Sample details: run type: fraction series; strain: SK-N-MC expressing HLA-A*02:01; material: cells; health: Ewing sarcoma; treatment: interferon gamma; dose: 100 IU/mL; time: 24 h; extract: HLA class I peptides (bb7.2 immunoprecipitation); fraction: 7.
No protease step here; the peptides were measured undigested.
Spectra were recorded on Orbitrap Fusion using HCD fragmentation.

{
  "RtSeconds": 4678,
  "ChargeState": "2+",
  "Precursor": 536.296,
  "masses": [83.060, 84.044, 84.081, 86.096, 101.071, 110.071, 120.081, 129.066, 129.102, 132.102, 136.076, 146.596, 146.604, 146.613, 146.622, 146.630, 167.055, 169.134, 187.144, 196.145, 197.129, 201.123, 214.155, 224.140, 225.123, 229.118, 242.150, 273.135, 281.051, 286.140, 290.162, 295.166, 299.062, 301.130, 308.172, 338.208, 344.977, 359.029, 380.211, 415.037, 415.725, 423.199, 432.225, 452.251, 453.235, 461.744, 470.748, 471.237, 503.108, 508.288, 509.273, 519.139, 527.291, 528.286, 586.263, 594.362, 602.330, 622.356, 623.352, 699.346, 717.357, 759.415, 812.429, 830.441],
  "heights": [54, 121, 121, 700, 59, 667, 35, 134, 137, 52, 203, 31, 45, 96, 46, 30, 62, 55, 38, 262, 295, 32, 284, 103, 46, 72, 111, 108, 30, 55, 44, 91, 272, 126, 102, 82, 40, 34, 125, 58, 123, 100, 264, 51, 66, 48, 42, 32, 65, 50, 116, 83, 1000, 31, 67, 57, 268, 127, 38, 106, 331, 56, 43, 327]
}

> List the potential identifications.
QILDGIHYL, 99%

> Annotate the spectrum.
mz,ion
132.102,y(1)+
295.166,y(2)+
432.225,y(3)+
602.330,y(5)+
717.357,y(6)+
830.441,y(7)+
415.725,y(7)++
242.150,b(2)+
470.748,b(8)++
699.346,y(6)-H2O+
812.429,y(7)-H2O+
224.140,b(2)-H2O+
225.123,b(2)-NH3+
338.208,b(3)-NH3+
452.251,b(4)-H2O+
453.235,b(4)-NH3+
509.273,b(5)-H2O+
622.356,b(6)-H2O+
759.415,b(7)-H2O+
380.211,b(7)-H2O++
461.744,b(8)-H2O++
101.071,a(1)+
214.155,a(2)+
201.123,internal-LD-CO
229.118,internal-LD
273.135,internal-HY-CO
286.140,internal-LDG
301.130,internal-HY
308.172,internal-GIH
423.199,internal-DGIH
471.237,internal-GIHY
84.044,Q-NH3 immonium
86.096,L/I immonium
110.071,H immonium
136.076,Y immonium

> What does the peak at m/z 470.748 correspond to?
At m/z 470.748: b(8)++, corresponding to the first 8 residues (QILDGIHY), charge 2+.

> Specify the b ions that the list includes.
b2 and b8.

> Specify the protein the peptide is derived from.
Cyclin-dependent kinase 8 (CDK8, P49336), residues 134 to 142; number of other genes with the same peptide: 1.